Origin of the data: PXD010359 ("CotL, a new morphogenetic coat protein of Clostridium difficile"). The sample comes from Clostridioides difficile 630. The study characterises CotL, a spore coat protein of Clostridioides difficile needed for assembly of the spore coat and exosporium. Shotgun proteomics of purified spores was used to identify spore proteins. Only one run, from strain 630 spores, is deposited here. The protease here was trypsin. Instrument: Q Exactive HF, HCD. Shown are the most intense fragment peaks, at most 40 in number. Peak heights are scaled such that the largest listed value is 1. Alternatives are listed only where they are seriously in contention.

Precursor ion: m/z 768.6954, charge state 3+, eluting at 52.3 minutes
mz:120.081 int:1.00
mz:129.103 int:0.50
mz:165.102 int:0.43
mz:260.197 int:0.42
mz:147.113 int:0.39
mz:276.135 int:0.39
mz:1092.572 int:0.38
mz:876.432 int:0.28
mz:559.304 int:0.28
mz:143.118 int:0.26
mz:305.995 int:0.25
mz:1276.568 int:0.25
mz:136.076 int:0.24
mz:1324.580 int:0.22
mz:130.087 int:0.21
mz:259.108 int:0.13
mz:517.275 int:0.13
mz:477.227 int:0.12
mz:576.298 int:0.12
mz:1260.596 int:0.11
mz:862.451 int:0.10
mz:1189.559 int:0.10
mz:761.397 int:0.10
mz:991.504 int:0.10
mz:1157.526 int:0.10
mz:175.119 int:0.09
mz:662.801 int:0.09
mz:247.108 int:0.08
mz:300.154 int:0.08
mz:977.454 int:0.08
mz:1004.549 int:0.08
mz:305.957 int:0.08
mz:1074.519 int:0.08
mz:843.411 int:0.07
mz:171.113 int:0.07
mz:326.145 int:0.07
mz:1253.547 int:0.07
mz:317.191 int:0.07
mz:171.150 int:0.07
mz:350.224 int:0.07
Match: FQNTQFTIADM[Oxidation]ETK[Carbamidomethyl]VC[Carbamidomethyl]AAR
ID confidence: 0.90
Modifications: oxidation on M11, carbamidomethylation on K14 and carbamidomethylation on C16
Chemical formula: C97H154N28O33S2
Monoisotopic mass: 2303.0675 Da
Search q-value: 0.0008
Protein's organism: Clostridioides difficile
Observed mass: 2303.064 Da
Explained peaks: [(175.119, "y1"), (317.191, "y3"), (477.227, "y4"), (576.298, "y5"), (761.397, "y6"), (862.451, "y7"), (991.504, "y8"), (1253.547, "y10"), (1324.580, "y11"), (662.801, "y11^2"), (843.411, "y14^2"), (276.135, "b2"), (1189.559, "y10-CH4SO"), (1260.596, "y11-CH4SO"), (259.108, "b2-NH3"), (300.154, "int IAD"), (120.081, "immonium F")]